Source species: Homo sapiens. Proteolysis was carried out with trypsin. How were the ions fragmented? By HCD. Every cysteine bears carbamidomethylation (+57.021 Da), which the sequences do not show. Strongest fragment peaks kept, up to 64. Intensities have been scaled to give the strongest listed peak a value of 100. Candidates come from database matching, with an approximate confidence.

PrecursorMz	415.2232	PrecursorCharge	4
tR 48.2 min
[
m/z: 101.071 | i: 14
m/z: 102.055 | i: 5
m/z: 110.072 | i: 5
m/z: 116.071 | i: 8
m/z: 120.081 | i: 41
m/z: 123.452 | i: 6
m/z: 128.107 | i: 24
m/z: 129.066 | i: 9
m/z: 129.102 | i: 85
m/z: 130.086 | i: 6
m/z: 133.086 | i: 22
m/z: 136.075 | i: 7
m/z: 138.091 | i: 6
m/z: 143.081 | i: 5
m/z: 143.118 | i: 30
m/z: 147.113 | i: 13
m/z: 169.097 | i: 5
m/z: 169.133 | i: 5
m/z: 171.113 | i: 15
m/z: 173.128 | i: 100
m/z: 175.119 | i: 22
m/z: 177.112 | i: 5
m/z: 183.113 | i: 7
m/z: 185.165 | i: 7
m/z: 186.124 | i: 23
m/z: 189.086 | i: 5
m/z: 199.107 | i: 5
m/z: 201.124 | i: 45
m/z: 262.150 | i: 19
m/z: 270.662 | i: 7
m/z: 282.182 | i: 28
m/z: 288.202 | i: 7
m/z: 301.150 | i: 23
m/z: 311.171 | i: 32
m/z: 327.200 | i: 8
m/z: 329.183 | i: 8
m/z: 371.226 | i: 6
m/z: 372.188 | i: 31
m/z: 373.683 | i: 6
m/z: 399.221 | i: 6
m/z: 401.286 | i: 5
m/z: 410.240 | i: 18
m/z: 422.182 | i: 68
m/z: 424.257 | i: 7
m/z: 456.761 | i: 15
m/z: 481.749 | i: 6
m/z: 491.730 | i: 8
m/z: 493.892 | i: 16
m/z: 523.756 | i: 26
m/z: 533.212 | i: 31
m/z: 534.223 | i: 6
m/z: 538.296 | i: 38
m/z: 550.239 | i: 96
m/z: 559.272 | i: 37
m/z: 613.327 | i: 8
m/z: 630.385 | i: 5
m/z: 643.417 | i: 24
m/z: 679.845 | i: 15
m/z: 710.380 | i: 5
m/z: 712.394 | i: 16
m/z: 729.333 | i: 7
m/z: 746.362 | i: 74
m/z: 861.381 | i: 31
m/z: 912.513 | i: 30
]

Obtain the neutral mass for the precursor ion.
With 1.00728 as the proton mass, (m/z − 1.00728) × 4 = 1656.864 Da.

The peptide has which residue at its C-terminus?
R, arginine.

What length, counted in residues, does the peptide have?
The peptide has 16 residues.

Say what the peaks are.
[(175.12, "y1"), (262.15, "y2"), (422.18, "y3"), (550.24, "y4"), (746.36, "y6"), (373.68, "y6(2+)"), (861.38, "y7"), (523.76, "y9(2+)"), (559.27, "y10(2+)"), (679.85, "y13(2+)"), (201.12, "b2"), (371.23, "b4"), (912.51, "b10"), (456.76, "b10(2+)"), (533.21, "y4-NH3"), (729.33, "y6-NH3"), (183.11, "b2-H2O"), (282.18, "b3-H2O"), (410.24, "b5-H2O"), (173.13, "a2"), (129.07, "AG internal"), (143.12, "VA-CO internal"), (171.11, "VA internal"), (186.12, "GK internal"), (301.15, "GKD internal"), (329.18, "TVAG internal"), (372.19, "AGKD internal"), (101.07, "imm Q")]

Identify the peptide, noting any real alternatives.
VTVAGLAGKDPVQCSR
Posterior probability: 99%

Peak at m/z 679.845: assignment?
The peak at m/z 679.845 is the ion y13(2+), which here means the last 13 residues (AGLAGKDPVQCSR), charge 2+.

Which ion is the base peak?
m/z 173.128, ion a2, the first 2 residues (VT), charge 1+, minus CO.

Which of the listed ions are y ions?
y1, y2, y3, y4, y6, y7, y9, y10 and y13.

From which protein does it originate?
Parkinson disease protein 7 (PARK7, Q99497), residues 33 to 48.